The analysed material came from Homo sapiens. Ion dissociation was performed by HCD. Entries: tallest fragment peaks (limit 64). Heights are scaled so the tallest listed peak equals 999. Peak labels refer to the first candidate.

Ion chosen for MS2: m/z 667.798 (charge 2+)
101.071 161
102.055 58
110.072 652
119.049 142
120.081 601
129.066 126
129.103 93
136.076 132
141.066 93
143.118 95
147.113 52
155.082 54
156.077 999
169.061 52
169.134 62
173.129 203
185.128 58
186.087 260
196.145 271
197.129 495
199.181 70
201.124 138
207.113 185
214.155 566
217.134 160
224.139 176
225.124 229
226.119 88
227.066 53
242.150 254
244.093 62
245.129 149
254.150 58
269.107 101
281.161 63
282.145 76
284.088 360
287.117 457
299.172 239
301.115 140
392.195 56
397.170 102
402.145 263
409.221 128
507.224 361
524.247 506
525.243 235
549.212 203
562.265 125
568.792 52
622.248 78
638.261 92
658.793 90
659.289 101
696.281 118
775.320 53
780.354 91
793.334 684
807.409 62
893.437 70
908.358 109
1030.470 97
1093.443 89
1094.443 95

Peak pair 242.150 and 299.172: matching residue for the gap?
The observed gap, 57.022, agrees with the residue mass of glycine (G), 57.021.

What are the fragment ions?
- y1, 156.077
- y6, 793.334
- imm. H, 110.072
- imm. F, 120.081
- a2, 214.155
- b5-H2O, 524.247
- y2, 287.117
- int(DPFF), 507.224
- y3, 402.145
- int(GQ), 186.087
- b2, 242.150
- b3, 299.172
- b2-NH3, 225.124
- y4, 549.212
- b2-H2O, 224.139
- a1, 101.071
- int(PF-CO), 217.134
- int(PF), 245.129
- int(GQD), 301.115
- b4-H2O, 409.221
- y5, 696.281
- y7, 908.358
- y6²⁺, 397.170
- precursor-H2O²⁺ 13C, 659.289
- y2-H2O, 269.107
- b9-H2O, 1030.470
- y9 13C, 1094.443
- int(PFFDM), 638.261
- precursor-H2O²⁺, 658.793
- y9, 1093.443
- b3-NH3, 282.145
- b3-H2O, 281.161
- int(QD), 244.093
- int(PFF), 392.195
- y6-H2O, 775.320

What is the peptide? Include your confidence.
QLGQDPFFDMH, very strong

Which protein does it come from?
Ribulose-phosphate 3-epimerase (RPE, Q96AT9), residues 60 to 70 (not unique: other genes encoding it, 1).

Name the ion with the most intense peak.
For m/z 156.077, the assignment is y1: the last residue (H), charge 1+.

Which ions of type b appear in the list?
b2 and b3.

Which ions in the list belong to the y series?
y1, y2, y3, y4, y5, y6, y7 and y9.